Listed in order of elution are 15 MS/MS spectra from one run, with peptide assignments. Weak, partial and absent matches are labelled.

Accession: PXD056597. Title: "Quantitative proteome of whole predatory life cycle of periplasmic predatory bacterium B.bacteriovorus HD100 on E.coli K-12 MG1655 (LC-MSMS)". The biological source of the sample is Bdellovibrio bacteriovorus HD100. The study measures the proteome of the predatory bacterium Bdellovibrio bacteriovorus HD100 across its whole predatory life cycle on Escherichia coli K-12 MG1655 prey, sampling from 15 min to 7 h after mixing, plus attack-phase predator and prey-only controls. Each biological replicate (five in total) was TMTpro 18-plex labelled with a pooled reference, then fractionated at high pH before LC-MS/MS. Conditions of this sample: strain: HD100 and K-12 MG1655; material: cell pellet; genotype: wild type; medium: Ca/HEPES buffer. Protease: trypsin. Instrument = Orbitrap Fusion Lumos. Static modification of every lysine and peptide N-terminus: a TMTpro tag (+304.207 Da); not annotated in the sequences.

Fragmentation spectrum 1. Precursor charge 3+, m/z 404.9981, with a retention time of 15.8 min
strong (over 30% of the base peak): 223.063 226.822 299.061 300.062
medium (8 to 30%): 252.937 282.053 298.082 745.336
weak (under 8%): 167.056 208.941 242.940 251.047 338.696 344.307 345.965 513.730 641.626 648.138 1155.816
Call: unidentified

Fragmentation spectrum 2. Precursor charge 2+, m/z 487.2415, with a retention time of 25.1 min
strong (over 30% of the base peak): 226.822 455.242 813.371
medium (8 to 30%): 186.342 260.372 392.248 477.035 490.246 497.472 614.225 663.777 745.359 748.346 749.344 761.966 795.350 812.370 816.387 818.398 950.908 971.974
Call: no confident match

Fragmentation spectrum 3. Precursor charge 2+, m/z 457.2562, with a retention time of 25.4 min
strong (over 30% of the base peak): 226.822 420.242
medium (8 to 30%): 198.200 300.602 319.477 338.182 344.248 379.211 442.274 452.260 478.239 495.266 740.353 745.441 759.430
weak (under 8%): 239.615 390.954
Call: not identified

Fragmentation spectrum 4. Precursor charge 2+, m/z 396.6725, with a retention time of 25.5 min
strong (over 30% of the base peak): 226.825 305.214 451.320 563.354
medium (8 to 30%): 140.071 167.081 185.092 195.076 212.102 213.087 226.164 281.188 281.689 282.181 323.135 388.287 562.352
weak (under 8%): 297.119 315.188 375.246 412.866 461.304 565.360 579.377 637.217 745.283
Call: no confident match

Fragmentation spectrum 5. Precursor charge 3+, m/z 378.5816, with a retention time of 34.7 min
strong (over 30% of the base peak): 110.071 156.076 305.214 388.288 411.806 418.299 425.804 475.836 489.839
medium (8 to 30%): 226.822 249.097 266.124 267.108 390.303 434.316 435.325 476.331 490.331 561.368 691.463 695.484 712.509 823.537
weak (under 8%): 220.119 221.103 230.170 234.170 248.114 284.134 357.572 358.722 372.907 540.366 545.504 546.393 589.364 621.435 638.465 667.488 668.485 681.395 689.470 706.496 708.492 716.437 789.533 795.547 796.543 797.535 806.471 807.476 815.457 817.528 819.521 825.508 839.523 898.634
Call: unassigned

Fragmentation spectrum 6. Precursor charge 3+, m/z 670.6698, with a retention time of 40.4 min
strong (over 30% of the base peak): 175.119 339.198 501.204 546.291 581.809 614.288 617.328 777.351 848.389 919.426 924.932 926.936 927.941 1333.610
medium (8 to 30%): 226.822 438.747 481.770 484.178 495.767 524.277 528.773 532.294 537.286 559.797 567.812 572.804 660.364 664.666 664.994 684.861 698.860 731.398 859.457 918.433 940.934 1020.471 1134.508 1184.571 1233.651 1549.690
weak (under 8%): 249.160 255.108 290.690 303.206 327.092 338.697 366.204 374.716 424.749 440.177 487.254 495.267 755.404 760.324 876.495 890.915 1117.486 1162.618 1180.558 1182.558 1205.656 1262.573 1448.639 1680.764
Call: no reliable match

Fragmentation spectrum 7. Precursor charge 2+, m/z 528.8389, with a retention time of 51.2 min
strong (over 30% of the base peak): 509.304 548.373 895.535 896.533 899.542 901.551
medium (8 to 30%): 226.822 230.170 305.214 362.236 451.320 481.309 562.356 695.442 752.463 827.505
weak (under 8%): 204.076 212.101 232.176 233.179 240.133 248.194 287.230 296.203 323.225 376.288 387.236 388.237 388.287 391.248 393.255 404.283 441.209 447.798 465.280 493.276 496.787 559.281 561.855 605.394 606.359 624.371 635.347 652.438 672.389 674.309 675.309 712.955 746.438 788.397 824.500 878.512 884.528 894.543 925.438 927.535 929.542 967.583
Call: no peptide assigned

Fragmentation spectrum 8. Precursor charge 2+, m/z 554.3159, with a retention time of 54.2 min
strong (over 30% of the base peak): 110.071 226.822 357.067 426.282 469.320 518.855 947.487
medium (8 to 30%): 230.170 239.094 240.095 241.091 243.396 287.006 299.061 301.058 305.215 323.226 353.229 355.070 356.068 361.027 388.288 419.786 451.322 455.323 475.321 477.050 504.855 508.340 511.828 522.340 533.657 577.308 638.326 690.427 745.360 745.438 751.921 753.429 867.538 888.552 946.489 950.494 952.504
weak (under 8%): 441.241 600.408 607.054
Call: no reliable match

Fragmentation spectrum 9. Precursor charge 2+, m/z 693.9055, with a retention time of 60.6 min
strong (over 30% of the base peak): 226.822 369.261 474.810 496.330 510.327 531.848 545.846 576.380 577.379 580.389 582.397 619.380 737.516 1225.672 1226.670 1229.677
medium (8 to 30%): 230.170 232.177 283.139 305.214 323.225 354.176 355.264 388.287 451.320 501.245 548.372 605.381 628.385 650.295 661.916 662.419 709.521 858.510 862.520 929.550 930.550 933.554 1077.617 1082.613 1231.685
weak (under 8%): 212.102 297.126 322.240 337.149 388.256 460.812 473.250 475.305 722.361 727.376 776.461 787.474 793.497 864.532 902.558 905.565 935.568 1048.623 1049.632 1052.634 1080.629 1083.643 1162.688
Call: no peptide assigned

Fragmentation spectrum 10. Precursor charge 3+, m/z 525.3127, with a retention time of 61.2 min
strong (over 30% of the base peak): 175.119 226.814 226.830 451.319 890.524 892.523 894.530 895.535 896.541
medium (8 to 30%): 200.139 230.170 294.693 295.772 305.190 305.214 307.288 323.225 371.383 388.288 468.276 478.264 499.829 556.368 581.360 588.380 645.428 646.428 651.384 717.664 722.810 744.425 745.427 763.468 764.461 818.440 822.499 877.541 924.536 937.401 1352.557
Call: YLYLEHK [0.50]
Assignments: 294.693 y2²⁺, 305.214 intact tag, 451.319 y1, 468.276 b1, 581.360 b2, 588.380 y2, 744.425 b3

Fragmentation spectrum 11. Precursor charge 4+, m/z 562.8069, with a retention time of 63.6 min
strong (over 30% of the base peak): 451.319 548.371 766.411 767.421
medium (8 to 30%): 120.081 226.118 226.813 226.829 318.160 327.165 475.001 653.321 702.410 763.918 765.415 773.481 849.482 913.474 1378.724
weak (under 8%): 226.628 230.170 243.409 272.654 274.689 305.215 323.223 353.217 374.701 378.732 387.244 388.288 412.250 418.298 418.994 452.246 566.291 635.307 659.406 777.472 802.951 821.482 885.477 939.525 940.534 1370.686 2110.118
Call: M[Oxidation]NSSDSRVWGFLPK [0.65]
Assignments: 120.081 F immonium, 274.689 y2²⁺, 305.215 intact tag, 451.319 y1, 452.246 b1, 548.371 y2, 566.291 b2, 635.307 b3-H2O, 653.321 b3

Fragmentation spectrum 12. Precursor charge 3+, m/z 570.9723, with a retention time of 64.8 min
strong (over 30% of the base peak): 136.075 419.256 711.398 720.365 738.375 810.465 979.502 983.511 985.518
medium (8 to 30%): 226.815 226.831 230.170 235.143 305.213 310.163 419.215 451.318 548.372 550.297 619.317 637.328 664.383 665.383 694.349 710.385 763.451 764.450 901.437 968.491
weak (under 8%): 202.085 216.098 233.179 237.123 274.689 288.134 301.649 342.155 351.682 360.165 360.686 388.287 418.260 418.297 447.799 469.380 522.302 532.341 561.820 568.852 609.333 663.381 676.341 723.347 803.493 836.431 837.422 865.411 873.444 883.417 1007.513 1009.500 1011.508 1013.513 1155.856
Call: no confident match

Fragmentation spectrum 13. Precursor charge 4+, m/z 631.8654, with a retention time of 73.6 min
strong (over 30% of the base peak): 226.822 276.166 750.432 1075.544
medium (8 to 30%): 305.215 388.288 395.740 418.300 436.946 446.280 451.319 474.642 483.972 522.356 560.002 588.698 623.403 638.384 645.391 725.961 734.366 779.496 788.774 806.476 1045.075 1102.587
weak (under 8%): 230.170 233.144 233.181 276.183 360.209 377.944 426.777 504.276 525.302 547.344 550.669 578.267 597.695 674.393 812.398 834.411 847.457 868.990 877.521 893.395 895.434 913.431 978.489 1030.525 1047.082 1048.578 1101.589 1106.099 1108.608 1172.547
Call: RLTDNKIPMLTELDTR [0.85]
PTMs: only the fixed ones; Elemental formula: C97[13C]14H192N26[15N]4O33S; Residues whose order the peaks leave open: R1-D4, N5-K6, T11-E12, L13-D14, T15-R16
Assignments: 276.166 y2, 305.215 intact tag, 395.740 b4²⁺, 446.280 b6³⁺, 483.972 b7³⁺, 504.276 y4, 560.002 b9³⁺, 597.695 b10³⁺, 674.393 b12³⁺, 734.366 y6, 750.432 b14³⁺, 847.457 y7, 978.489 y8, 1075.544 y9

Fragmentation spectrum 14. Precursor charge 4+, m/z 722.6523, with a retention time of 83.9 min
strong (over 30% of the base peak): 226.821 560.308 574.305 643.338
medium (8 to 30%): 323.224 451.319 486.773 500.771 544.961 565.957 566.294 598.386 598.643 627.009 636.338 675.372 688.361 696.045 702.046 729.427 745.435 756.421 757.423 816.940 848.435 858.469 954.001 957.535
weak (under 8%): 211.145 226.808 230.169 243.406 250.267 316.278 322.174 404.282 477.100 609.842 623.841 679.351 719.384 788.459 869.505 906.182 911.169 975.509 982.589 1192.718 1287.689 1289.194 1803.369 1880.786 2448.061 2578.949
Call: no confident match

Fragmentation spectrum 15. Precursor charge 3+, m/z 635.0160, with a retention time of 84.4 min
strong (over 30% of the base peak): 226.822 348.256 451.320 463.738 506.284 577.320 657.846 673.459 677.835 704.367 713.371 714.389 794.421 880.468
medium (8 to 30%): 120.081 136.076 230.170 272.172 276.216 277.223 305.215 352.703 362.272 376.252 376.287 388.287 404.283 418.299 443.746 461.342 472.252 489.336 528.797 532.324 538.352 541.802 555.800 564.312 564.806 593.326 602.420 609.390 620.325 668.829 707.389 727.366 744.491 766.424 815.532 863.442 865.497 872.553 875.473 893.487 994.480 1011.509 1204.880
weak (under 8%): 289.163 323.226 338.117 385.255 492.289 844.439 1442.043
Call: unidentified